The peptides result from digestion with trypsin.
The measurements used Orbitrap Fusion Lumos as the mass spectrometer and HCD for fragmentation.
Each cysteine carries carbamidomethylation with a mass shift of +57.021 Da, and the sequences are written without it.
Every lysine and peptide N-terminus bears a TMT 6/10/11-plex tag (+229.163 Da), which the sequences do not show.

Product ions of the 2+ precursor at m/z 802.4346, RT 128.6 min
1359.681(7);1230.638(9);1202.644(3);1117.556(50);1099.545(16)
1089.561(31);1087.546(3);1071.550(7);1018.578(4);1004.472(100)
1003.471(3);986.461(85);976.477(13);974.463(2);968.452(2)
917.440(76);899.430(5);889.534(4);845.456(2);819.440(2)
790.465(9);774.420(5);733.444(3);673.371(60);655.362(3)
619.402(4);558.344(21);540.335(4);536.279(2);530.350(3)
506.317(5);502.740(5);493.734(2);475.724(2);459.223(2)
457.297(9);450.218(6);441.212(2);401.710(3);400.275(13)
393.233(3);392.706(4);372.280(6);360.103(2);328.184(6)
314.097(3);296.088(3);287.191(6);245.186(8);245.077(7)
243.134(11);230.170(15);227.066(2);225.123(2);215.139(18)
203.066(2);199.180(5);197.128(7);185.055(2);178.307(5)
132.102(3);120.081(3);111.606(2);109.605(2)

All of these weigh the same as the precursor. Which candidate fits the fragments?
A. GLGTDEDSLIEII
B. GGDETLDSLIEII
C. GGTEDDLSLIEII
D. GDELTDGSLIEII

GLGTDEDSLIEII, option A. Matched b and y ions stand at 12 for A, 8 for B, 8 for C and 9 for D.

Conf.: 99%
Marked peaks: [(132.102, "y1"), (245.186, "y2"), (287.191, "b1"), (400.275, "b2"), (457.297, "b3"), (558.344, "b4"), (673.371, "b5"), (917.440, "b7"), (1004.472, "b8"), (1117.556, "b9"), (1230.638, "b10"), (1359.681, "b11"), (540.335, "b4-H2O"), (655.362, "b5-H2O"), (899.430, "b7-H2O"), (986.461, "b8-H2O"), (1099.545, "b9-H2O"), (372.280, "a2"), (530.350, "a4"), (976.477, "a8"), (1089.561, "a9"), (1202.644, "a10"), (185.055, "internal DS-H2O"), (203.066, "internal DS"), (215.139, "internal IE-CO"), (225.123, "internal IE-H2O"), (227.066, "internal DE-H2O"), (243.134, "internal IE"), (245.077, "internal DE"), (360.103, "internal DED"), (230.170, "intact tag")]